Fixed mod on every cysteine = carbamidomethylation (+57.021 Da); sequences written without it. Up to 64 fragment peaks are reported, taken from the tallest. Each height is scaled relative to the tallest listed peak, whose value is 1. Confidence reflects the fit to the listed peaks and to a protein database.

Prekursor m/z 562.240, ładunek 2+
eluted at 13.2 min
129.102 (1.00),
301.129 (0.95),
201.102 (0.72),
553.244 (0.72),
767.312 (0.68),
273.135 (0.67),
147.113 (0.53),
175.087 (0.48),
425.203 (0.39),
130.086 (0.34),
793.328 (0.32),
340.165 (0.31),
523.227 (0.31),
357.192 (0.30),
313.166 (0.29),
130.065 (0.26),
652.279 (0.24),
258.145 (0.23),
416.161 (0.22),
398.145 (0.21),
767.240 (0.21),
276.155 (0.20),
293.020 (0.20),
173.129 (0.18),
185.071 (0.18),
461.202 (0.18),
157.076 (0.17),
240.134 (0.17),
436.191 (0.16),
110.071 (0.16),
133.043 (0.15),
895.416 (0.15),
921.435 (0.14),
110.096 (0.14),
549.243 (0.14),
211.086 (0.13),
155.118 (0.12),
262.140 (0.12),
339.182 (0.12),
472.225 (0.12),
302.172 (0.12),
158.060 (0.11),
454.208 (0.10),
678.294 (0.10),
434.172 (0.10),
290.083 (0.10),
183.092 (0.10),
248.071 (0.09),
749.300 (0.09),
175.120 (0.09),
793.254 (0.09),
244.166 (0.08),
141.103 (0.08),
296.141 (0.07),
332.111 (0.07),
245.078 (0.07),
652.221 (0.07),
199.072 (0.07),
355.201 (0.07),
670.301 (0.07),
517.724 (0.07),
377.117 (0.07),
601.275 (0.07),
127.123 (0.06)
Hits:
* (ac)-WKDESCEK, probability 99%
Chemical formula: C47H70N12O18S
Calculated mass: 1122.4652 Da
Bonds covered: 6 of 7
Source protein: Lithostathine-1-beta (REG1B, P48304)
Location: 149-156
Measured neutral mass: 1122.465 Da
Order not fixed by the main ion series: W1-K2
Peaks accounted for: 129.102 y1-H2O+; 130.086 y1-NH3+; 133.043 C(cam) immonium; 147.113 y1+; 201.102 a1+; 258.145 y2-H2O+; 276.155 y2+; 301.129 b4++; 332.111 internal DES; 339.182 b2-H2O+; 340.165 b2-NH3+; 357.192 b2+; 436.191 y3+; 454.208 b3-H2O+; 472.225 b3+; 523.227 y4+; 553.244 precursor-H2O++

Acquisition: Sample origin: Homo sapiens. The sample: clinical group: histologically normal; time: adult; material: pancreas; extract: SDS-PAGE gel protein fractionation; method: gel fractionation, LTQ Orbitrap Elite; fraction: 22. Digestion protease: trypsin. Fragmentation method: HCD.